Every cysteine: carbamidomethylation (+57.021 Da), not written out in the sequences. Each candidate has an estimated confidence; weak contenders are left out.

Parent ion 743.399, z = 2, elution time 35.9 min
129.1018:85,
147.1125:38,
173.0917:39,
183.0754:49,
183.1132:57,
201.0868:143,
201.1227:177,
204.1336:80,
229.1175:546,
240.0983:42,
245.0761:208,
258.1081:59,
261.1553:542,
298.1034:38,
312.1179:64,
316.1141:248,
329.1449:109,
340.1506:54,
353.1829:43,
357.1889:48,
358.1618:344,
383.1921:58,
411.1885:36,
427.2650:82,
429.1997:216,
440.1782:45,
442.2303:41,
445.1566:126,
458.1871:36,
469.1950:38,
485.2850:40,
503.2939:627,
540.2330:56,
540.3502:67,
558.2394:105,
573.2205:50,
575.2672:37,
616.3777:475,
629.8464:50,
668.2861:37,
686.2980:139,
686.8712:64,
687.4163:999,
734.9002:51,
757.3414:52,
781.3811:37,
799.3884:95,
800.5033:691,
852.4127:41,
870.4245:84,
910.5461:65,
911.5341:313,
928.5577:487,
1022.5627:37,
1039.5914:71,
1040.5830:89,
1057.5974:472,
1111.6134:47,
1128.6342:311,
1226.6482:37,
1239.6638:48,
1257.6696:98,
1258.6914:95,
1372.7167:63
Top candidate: LDEAEQLALK[GG]GGK
Estimated confidence: tentative
Lower-ranked matches: LDEAEQIALK[GG]GGK (tentative)
Neutral mass: 1484.783 Da
Interpreted peaks under the best match: y1-H2O = 129.10, y1 = 147.11, int EA-CO = 173.09, int EA-H2O = 183.08, int EA = 201.09, a2 = 201.12, y2 = 204.13, b2 = 229.12, int EQ-H2O = 240.10, int DE = 245.08, int EQ = 258.11, y3 = 261.16, int DEA-H2O = 298.10, int DEA = 316.11, int AEQ = 329.14, b3-H2O = 340.15, int K[GG]GG = 357.19, b3 = 358.16, b4-H2O = 411.19, int ALK[GG] = 427.27, b4 = 429.20, int AEQL = 442.23, int DEAE = 445.16, int EAEQ = 458.19, y4-H2O = 485.29, y4 = 503.29, b5-H2O = 540.23, int LALK[GG] = 540.35, b5 = 558.24, y5 = 616.38, b6-H2O = 668.29, b6 = 686.30, y6 = 687.42, b7-H2O = 781.38, b7 = 799.39, y7 = 800.50, b8-H2O = 852.41, b8 = 870.42, y8-NH3 = 911.53, y8 = 928.56, y9-H2O = 1039.59, y9-NH3 = 1040.58, y9 = 1057.60, y10-NH3 = 1111.61, y10 = 1128.63, y11-H2O = 1239.66, y11 = 1257.67, y12 = 1372.72

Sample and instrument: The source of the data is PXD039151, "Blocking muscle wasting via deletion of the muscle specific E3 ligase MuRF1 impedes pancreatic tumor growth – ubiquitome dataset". The sample under study is from Mus musculus. The enzyme used for digestion was trypsin. Precursors were fragmented using HCD; instrument: Orbitrap Fusion Lumos.